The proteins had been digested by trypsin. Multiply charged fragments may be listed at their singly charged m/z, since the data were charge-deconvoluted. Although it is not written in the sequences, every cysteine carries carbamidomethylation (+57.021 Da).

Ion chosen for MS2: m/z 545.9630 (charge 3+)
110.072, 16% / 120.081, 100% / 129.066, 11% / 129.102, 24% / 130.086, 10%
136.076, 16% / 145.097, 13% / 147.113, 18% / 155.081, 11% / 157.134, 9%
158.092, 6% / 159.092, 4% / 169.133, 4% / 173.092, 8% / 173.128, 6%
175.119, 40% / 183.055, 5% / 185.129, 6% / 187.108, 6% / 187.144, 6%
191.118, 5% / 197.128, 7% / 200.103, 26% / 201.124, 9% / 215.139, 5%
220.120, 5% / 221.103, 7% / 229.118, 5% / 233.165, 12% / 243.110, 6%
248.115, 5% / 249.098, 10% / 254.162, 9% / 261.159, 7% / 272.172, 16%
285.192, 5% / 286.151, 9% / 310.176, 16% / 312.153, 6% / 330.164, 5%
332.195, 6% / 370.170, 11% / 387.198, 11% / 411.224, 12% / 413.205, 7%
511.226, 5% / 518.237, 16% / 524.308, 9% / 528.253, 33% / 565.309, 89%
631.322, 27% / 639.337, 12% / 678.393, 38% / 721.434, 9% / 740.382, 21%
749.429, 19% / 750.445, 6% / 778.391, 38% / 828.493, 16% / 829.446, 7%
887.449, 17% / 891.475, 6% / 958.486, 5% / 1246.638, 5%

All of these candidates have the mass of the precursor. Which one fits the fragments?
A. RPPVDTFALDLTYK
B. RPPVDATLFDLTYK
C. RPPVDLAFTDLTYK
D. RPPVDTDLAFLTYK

Option C.

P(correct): 0.99
Labelled peaks: immonium F (120.08) | y1-18 (129.10) | y1-17 (130.09) | immonium Y (136.08) | y1 (147.11) | internal-LA-28 (157.13) | internal-PV-28 (169.13) | internal-LA (185.13) | internal-LT-28 (187.14) | internal-PV (197.13) | internal-DL-28 (201.12) | internal-LT (215.14) | internal-DL (229.12) | b2 (254.16) | y2 (310.18) | internal-PVD (312.15) | internal-TDL (330.16) | internal-LAF (332.20) | y3 (411.22) | y4 (524.31) | b5 (565.31) | y5 (639.34) | b6 (678.39) | a7 (721.43) | y6 (740.38) | b7 (749.43) | y7 (887.45) | y8 (958.49)